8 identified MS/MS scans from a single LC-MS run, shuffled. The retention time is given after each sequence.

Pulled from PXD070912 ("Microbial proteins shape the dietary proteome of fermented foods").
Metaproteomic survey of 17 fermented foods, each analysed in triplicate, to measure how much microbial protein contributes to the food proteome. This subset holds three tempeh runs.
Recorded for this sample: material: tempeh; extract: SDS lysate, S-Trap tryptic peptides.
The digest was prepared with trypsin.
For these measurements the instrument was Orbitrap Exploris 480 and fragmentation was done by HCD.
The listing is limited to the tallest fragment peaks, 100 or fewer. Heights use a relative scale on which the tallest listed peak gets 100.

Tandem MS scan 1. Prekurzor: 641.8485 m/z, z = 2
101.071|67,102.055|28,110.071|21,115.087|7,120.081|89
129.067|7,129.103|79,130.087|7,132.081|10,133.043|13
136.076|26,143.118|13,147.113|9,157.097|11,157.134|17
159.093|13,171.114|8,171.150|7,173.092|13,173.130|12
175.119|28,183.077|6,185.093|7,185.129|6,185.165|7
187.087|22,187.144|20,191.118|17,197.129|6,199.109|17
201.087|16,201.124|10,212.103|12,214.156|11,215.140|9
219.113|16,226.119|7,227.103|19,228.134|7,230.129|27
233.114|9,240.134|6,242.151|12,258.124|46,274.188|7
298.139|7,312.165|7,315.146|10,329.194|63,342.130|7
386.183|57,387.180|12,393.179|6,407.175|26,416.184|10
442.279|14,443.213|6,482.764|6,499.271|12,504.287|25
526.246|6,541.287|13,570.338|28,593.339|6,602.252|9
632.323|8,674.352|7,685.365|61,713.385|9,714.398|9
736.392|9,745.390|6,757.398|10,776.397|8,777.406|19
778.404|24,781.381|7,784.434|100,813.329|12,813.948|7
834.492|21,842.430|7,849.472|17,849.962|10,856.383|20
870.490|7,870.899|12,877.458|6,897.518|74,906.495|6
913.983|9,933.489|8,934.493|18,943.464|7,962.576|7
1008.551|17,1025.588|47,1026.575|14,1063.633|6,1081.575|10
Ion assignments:
y7+ 784.434
y8+ 897.518
immonium Q 101.071
y3+ 329.194
y6+ 685.365
b3+ 386.183
b2+ 258.124
y1+ 175.119
y5+ 570.338
a2+ 230.129
y9-H2O++ 504.287
y9-NH3+ 1008.551
y4+ 442.279
immonium W 159.093
b4+ 499.271
y3-NH3+ 312.165
Shortlist:
- AWQIVDQIPGR, probability 0.99
Elution time: 75.0 minutes

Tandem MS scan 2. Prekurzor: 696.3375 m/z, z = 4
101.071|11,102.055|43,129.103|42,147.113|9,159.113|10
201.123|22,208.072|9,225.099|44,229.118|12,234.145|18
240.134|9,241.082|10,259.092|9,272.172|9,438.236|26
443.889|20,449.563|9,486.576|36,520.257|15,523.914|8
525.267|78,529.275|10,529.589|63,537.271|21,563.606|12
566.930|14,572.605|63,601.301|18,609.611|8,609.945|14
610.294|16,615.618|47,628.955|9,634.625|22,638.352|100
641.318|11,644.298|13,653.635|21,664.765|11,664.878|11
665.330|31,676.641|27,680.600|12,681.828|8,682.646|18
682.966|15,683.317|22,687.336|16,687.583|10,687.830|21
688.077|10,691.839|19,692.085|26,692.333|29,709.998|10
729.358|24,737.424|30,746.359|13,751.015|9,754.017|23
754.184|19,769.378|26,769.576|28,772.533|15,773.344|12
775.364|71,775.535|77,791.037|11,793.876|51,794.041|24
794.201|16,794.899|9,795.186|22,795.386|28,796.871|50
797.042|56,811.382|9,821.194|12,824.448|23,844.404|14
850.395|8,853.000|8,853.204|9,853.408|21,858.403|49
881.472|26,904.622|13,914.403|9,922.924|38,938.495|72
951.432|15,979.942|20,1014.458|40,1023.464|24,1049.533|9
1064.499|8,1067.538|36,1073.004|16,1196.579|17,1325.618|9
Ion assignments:
y6+ 638.352
y5+ 525.267
y10+ 938.495
b14+++ 529.589
b15+++ 572.605
b14++ 793.876
b15++ 858.403
b16+++ 615.618
b2+ 225.099
immonium E 102.055
y1-H2O+ 129.103
b19-H2O++ 1014.458
b16++ 922.924
b13+++ 486.576
y11+ 1067.538
b12++ 665.330
y7+ 737.424
precursor-NH3++++ isotope 692.333
precursor-NH3++++ 692.085
y9+ 881.472
y4+ 438.236
b13++ 729.358
b19++ 1023.464
y8+ 824.448
internal-LS 201.123
b17+++ 634.625
b18+++ 653.635
b10++ 537.271
b18++ 979.942
b12+++ 443.889
precursor-H2O++++ 691.839
b19+++ 682.646
y2+ 234.145
b11++ 601.301
y12+ 1196.579
b20++ 1073.004
b17++ 951.432
immonium Q 101.071
internal-EE-H2O 241.082
internal-EE 259.092
y1+ 147.113
y13+ 1325.618
b16-NH3++ 914.403
y11-H2O+ 1049.533
b24+++ 850.395
Shortlist:
- SHGGRKQGQHQQQEEEGGSVLSGFSK, probability 0.99
Elution time: 38.2 minutes

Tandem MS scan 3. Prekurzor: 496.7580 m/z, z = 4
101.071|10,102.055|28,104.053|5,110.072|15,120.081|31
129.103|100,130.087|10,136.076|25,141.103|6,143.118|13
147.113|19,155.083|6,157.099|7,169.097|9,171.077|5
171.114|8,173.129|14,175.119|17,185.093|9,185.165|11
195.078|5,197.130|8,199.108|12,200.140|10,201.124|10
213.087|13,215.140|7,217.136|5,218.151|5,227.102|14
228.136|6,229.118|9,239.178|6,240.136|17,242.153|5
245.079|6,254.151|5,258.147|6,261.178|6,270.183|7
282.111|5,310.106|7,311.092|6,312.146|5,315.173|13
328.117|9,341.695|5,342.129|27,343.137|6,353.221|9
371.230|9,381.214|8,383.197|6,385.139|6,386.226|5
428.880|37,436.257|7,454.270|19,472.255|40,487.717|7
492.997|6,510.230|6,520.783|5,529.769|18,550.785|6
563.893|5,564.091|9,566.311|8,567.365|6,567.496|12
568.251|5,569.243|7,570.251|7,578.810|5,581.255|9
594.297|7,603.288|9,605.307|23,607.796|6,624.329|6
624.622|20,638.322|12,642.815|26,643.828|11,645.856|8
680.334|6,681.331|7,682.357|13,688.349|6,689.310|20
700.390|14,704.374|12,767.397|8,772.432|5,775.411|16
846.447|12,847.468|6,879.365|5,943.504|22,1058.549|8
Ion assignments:
y1-H2O+ 129.103
y9++ 472.255
y12+++ 428.880
a1+ 102.055
internal-DPE 342.129
y12++ 642.815
immonium Y 136.076
y5+ 605.307
y9+ 943.504
y1+ 147.113
b4-H2O+ 454.270
y10++ 529.769
b2-H2O+ 240.136
y7+ 775.411
immonium H 110.072
b6+ 700.390
y9+++ 315.173
y8+ 846.447
y6+ 704.374
y2-NH3+ 201.124
y2-H2O+ 200.140
y1-NH3+ 130.087
b3-H2O+ 353.221
internal-PEDPAA 581.255
b3+ 371.230
y3+ 381.214
b2+ 258.147
b6-H2O++ 341.695
y2+ 218.151
internal-AAV 242.153
Shortlist:
- EKITIDPEDPAAVSHYAK, probability 0.99
Elution time: 56.1 minutes

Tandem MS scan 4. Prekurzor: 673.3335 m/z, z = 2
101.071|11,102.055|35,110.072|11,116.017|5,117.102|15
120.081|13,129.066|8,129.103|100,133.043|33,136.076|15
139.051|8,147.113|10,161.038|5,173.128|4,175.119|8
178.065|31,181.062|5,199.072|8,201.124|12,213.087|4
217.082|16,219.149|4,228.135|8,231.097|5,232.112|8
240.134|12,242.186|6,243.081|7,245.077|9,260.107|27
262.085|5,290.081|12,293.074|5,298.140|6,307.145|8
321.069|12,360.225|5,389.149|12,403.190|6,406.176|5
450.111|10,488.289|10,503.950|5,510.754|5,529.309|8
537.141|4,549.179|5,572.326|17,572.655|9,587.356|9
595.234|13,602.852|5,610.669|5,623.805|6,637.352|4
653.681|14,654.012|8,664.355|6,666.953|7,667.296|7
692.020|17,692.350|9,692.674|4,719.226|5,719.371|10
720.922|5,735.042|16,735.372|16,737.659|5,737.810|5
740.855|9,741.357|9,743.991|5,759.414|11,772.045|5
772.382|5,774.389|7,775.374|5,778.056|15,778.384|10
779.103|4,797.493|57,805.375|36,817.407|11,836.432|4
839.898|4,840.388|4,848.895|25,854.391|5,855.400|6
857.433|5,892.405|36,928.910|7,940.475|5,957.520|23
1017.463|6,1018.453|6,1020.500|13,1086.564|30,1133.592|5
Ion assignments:
y1-H2O+ 129.103
y7+ 797.493
immonium E 102.055
immonium C(cam) 133.043
y9+ 1086.564
b2+ 260.107
y8+ 957.520
b3+ 389.149
immonium Q 101.071
y1+ 147.113
y4+ 488.289
y5+ 587.356
a2+ 232.112
y10++ 623.805
y3+ 360.225
b4+ 549.179
b7-H2O+ 840.388
Shortlist:
- VC(cam)EC(cam)PIVQNVK, probability 0.99
Apparently also in the isolation window: C(cam)C(cam)SEMSELKSPIC(cam)QC(cam)K, 3+, precursor 672.95. Ions: y2+ 307.145, b2+ 321.069, b4+ 537.141, y4+ 595.234, y6+ 805.375, y7+ 892.405, y8+ 1020.500, y9+ 1133.592
Elution time: 49.3 minutes

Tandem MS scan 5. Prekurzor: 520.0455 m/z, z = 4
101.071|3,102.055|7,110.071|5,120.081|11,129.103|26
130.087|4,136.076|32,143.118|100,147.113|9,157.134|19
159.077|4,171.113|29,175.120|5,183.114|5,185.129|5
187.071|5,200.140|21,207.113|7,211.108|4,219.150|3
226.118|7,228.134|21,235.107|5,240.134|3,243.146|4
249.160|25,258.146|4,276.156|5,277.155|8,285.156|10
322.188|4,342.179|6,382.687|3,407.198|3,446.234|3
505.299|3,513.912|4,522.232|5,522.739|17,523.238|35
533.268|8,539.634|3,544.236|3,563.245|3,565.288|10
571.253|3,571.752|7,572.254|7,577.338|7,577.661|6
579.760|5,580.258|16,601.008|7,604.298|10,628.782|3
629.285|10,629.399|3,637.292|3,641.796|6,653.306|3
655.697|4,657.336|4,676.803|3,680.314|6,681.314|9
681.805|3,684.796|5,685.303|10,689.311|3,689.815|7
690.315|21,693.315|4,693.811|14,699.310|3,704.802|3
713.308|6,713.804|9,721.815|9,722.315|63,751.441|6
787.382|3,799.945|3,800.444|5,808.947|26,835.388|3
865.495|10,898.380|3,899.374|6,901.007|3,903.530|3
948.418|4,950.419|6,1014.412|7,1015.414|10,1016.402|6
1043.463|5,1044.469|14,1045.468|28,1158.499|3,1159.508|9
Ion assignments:
immonium Y 136.076
y14++ 808.947
y1-H2O+ 129.103
a2+ 249.160
y15++ 865.495
y1+ 147.113
b2+ 277.155
y16+++ 601.008
immonium E 102.055
y13++ 751.441
y14-H2O++ isotope 800.444
y2+ 276.156
y1-NH3+ 130.087
y2-H2O+ 258.146
y14-H2O++ 799.945
y4+ 505.299
y8+ 903.530
y11++ 629.399
y16++ 901.007
y14+++ 539.634
Shortlist:
- LYALDDELKLGNKVTKEK, probability 0.99
Apparently also in the isolation window: GINLNPC(cam)EHIMEK, 3+, precursor 518.92. Ions: b2+ 171.113, b3+ 285.156, y3+ 407.198, y5+ 657.336, y8+ 1043.463
Elution time: 56.3 minutes

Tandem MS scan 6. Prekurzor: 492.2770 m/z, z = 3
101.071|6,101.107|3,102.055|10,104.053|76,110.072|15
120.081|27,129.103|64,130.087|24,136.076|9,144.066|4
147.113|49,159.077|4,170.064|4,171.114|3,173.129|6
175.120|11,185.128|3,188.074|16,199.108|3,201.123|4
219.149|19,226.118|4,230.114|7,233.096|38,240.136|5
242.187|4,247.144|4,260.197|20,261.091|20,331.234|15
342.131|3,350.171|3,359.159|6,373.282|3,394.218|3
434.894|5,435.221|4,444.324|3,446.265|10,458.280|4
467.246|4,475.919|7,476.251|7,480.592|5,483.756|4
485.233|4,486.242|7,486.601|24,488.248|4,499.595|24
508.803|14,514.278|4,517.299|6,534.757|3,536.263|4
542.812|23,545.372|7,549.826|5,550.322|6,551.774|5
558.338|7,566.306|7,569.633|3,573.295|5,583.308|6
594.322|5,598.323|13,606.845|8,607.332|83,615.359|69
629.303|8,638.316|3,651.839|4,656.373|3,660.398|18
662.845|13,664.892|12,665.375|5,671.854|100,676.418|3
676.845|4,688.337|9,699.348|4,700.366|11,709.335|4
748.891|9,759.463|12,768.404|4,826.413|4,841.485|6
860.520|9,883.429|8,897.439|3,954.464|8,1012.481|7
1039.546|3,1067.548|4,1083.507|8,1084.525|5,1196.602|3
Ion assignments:
y1-H2O+ 129.103
y1+ 147.113
y1-NH3+ 130.087
precursor-NH3+++ 486.601
y2+ 260.197
y6+ 660.398
y7+ 759.463
y8+ 860.520
y5+ 545.372
y10-NH3++ 550.322
immonium Q 101.071
b3+ 359.159
b10-H2O+ 1084.525
b10++ 551.774
y10-H2O++ 549.826
y2-H2O+ 242.187
b6-NH3+ 699.348
b2-H2O+ 226.118
b6-NH3++ 350.171
y4+ 444.324
b3-NH3+ 342.131
a1+ 101.107
y3+ 373.282
Shortlist:
- KDDQKTVDTALLK, probability 0.99
Apparently also in the isolation window: MEESRPGAVADALK, 3+, precursor 491.92. Ions: b2+ 261.091, y3+ 331.234, y4+ 446.265, y5+ 517.299, y9+ 841.485
Elution time: 42.0 minutes

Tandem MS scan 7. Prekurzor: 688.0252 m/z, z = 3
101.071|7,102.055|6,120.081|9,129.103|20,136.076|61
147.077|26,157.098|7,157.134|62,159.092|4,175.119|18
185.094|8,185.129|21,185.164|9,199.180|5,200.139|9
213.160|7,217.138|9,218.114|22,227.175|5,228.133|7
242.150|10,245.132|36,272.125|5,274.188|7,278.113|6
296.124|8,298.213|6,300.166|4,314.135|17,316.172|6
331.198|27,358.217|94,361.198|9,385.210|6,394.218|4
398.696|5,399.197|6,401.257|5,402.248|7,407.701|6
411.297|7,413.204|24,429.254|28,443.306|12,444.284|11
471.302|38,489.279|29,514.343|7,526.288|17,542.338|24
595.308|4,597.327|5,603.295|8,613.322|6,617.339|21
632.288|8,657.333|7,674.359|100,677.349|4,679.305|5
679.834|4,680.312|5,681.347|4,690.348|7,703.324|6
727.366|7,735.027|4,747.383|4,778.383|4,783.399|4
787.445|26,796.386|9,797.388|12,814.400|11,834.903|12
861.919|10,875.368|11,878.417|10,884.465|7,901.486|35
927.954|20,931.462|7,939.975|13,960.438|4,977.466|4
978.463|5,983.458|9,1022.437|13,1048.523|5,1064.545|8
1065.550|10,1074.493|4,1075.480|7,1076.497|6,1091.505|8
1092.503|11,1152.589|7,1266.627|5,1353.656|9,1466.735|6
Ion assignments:
y6+ 674.359
a2+ 157.134
immonium Y 136.076
y8+ 901.486
y4+ 489.279
y7+ 787.445
internal-PSEV 413.204
b2+ 185.129
y5+ 617.339
y1+ 175.119
internal-PSEVL 526.288
internal-PSE 314.135
y9+ isotope 1065.550
internal-PSE-H2O 296.124
y9+ 1064.545
immonium Q 101.071
y3+ 402.248
y6-NH3+ 657.333
y8-NH3+ 884.465
y2+ 274.188
internal-PSEVLS 613.322
immonium E 102.055
b6+ 597.327
y5-H2O++ 300.166
Shortlist:
- AIPSEVLSNSYNLGQSQVR, probability 0.99
Elution time: 73.6 minutes

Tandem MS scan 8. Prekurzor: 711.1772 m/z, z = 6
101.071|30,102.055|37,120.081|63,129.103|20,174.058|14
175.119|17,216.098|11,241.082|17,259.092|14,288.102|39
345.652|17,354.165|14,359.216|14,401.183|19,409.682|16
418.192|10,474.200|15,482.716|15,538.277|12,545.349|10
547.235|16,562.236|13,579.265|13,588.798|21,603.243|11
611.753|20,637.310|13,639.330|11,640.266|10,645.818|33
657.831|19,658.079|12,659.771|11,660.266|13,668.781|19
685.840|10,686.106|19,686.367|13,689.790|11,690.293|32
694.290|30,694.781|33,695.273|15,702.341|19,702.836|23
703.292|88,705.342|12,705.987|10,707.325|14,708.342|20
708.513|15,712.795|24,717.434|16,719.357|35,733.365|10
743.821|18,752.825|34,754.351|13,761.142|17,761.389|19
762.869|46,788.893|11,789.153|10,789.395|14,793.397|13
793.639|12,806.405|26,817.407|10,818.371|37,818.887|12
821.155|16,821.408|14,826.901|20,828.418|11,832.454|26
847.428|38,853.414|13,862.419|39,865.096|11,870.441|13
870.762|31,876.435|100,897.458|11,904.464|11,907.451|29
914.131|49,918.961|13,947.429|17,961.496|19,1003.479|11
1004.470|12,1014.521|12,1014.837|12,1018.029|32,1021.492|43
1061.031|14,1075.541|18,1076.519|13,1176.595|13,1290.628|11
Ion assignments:
y23+++ 876.435
b13-H2O++ 703.292
immonium F 120.081
y24+++ 914.131
y13++ 762.869
y15++ 862.419
y22+++ 847.428
b15++ 818.371
immonium E 102.055
y12++ 719.357
b14-H2O++ 752.825
y11++ 645.818
b6-NH3+ 690.293
b24+++ 870.762
a1+ 101.071
y7+ 832.454
y10++ 588.798
b10++ 611.753
y14++ 826.901
precursor-NH3^6 708.342
b12++ 668.781
y8+ 961.496
y9+ 1075.541
b6-NH3++ 345.652
y1+ 175.119
internal-EE-H2O 241.082
b9++ 547.235
y6+ 717.434
b7-NH3++ 409.682
b8-NH3++ 474.200
precursor-NH3^6 isotope 708.513
b8++ 482.716
b6+ 707.325
b6++ 354.165
y6++ 359.216
y18++ 1061.031
internal-EE 259.092
y13-NH3++ 754.351
b5+ 579.265
y15-H2O++ 853.414
y10+ 1176.595
b5-NH3+ 562.236
y11-NH3++ 637.310
b12-NH3++ 660.266
y16++ 918.961
y9++ 538.277
b12-H2O++ 659.771
y21+++ 828.418
y11+ 1290.628
internal-QS 216.098
b10-NH3++ 603.243
b7++ 418.192
b11++ 640.266
y4+ 545.349
Shortlist:
- QGQHQQQEEEGGSVLSGFSKHFLAQSFNTNEDTAEKLR, probability 0.99
Elution time: 71.8 minutes